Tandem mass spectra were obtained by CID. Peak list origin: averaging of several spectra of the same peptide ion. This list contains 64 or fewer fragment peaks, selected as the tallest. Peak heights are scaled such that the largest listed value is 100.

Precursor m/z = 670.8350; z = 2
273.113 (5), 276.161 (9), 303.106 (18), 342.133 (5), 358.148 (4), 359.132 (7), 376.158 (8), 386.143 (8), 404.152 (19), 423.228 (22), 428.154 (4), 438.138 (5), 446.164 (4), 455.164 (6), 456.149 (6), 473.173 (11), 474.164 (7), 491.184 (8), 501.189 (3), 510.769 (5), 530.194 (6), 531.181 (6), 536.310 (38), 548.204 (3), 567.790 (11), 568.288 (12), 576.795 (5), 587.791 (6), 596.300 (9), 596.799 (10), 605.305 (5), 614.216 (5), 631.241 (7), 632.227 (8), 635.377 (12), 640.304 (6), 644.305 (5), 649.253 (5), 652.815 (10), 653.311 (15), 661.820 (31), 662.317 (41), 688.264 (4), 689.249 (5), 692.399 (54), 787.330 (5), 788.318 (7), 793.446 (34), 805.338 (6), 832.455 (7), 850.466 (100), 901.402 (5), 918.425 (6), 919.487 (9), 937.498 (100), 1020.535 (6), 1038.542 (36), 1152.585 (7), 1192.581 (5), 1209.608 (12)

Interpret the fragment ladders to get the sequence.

From precursor m/z 670.8350 and charge 2+, the neutral mass comes to 1339.655 Da.

From a start of water plus a proton (19.018), the y ions read from the C-terminal end:
y2 276.161: +257.143 = a gap that may be E + K, or R + T (this step gives no order)
y3 423.228: +147.067 = F
y4 536.310: +113.082 = L/I
y5 635.377: +99.067 = V
y6 692.399: +57.022 = G
y7 793.446: +101.047 = T
y8 850.466: +57.020 = G
y9 937.498: +87.032 = S
y10 1038.542: +101.044 = T
y11 1152.585: +114.043 = N
y12 1209.608: +57.023 = G
How far from the last y ion to MH+? 131.05 = M

b series, read from the N-terminus, beginning at a proton (1.007):
b(n) 303.106: +302.099 = a gap, not read here
b(n) 404.152: +101.046 = T
b(n) 491.184: +87.032 = S
b(n) 548.204: +57.020 = G
b(n) 649.253: +101.049 = T
b(n) 805.338: +156.085 = a gap that may be R, or G + V (this step gives no order)
b(n) 918.425: +113.087 = L/I
Delta mass, final b ion to full peptide (MH+ minus water): 404.23 = a gap, not read here

Sequence with mass gaps: MGNTSGTGVLF[gap 257.143]. Leu and Ile weigh the same, so both are written L.

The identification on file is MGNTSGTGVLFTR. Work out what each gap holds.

257.143 = TR (calculated 257.149)
Total: 1339.655 Da calculated, 1339.655 Da from the precursor.

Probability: 0.99
Peak labels:
273.113 int GNT
276.161 y2
303.106 b3
376.158 a4
386.143 b4-18
404.152 b4
423.228 y3
473.173 b5-18
491.184 b5
510.769 y10-18^2
530.194 b6-18
531.181 b6-17
536.310 y4
548.204 b6
567.790 y11-18^2
568.288 y11-17^2
576.795 y11^2
596.300 y12-18^2
596.799 y12-17^2
605.305 y12^2
631.241 b7-18
632.227 b7-17
635.377 y5
649.253 b7
661.820 precursor-18^2
662.317 precursor-17^2
688.264 b8-18
689.249 b8-17
692.399 y6
787.330 b9-18
788.318 b9-17
793.446 y7
805.338 b9
832.455 y8-18
850.466 y8
901.402 b10-17
918.425 b10
919.487 y9-18
937.498 y9
1020.535 y10-18
1038.542 y10
1152.585 y11
1192.581 y12-17
1209.608 y12